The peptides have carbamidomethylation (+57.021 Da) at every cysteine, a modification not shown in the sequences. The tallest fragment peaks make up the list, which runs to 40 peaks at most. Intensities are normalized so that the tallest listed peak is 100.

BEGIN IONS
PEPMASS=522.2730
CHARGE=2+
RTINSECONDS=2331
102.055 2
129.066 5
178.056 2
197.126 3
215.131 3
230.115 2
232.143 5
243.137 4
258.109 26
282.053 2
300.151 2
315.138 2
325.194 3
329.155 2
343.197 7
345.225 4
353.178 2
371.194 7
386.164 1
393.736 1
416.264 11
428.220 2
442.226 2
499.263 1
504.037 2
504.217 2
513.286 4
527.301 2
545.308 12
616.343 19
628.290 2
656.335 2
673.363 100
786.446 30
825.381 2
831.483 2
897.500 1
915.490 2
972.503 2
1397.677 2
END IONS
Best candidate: QELQELQR 50%; QLEQELQR 15%; QLEQEIQR 15%
Precursor neutral mass: 1042.531 Da
What each peak is under the best match: imm(E) 102.055 | a2 230.115 | int. EL 243.137 | b2 258.109 | a3 343.197 | b3-H2O 353.178 | b3 371.194 | y3 416.264 | y4-H2O 527.301 | y4 545.308 | b5 628.290 | y5-NH3 656.335 | y5 673.363 | y6 786.446 | y7 915.490

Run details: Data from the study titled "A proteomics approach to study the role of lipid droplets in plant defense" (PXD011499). Biological source: Arabidopsis thaliana. Leaves ground in sucrose buffer, filtered, lipid droplets floated by two ultracentrifugations at 100,000 g and concentrated; proteins digested and analysed by LC-MS/MS on a TripleTOF 5600. Sample conditions: material: leaf lipid droplets. Enzymatic digestion was performed using trypsin. Source instrument: TripleTOF 5600.